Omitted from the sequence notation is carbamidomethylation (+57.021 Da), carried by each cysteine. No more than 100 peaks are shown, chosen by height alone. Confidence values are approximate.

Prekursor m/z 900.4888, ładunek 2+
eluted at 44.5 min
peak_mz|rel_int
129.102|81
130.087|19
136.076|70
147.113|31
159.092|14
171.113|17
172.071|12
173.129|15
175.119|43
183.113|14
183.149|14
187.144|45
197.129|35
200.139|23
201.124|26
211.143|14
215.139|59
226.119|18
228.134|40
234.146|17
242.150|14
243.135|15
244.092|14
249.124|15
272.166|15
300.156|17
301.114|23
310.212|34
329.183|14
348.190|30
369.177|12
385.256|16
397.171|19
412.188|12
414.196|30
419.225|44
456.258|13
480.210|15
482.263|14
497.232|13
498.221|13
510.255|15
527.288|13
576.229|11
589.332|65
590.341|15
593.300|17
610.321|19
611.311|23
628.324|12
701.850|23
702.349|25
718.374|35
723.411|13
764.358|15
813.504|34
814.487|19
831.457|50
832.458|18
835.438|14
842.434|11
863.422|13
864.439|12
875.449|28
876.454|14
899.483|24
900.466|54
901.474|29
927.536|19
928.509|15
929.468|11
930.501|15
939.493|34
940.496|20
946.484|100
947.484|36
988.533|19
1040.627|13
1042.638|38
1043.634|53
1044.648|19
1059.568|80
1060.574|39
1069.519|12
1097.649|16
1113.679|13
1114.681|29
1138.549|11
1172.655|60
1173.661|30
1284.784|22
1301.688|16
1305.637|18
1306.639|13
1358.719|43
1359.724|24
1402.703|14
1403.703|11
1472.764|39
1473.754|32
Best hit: LTINGELIDLEGLANSK
Conf.: 0.99
Could also be: -
Mods: none
Theoretical neutral mass: 1798.9676 Da
Precursor error: -2.6 ppm
Matched intensity: 49%
Bond coverage: 14 of 16
Precursor neutral mass: 1798.963 Da
Order not shown by the fragments: L1-T2, G12-L13
Ion assignments: 147.113 y1, 234.146 y2, 348.190 y3, 419.225 y4, 589.332 y6, 718.374 y7, 831.457 y8, 946.484 y9, 1059.568 y10, 1172.655 y11, 1301.688 y12, 1358.719 y13, 1472.764 y14, 215.139 b2, 628.324 b6, 129.102 y1-H2O, 130.087 y1-NH3, 929.468 y9-NH3, 835.438 y16-NH3++, 197.129 b2-H2O, 310.212 b3-H2O, 482.263 b5-NH3, 610.321 b6-H2O, 611.311 b6-NH3, 723.411 b7-H2O, 187.144 a2, 242.150 GLA internal, 300.156 GEL internal, 301.114 NGE internal, 329.183 TIN internal, 414.196 INGE internal, 590.341 y6 13C, 832.458 y8 13C, 947.484 y9 13C, 1060.574 y10 13C, 1173.661 y11 13C, 1359.724 y13 13C

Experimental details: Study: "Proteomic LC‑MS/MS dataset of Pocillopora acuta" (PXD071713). The sample was prepared from Pocillopora acuta. Experimental condition: material: whole larvae (pool of 10); time: stage 4 settler. For digestion, trypsin was used. The spectra come from Q Exactive HF, and fragmentation was by HCD.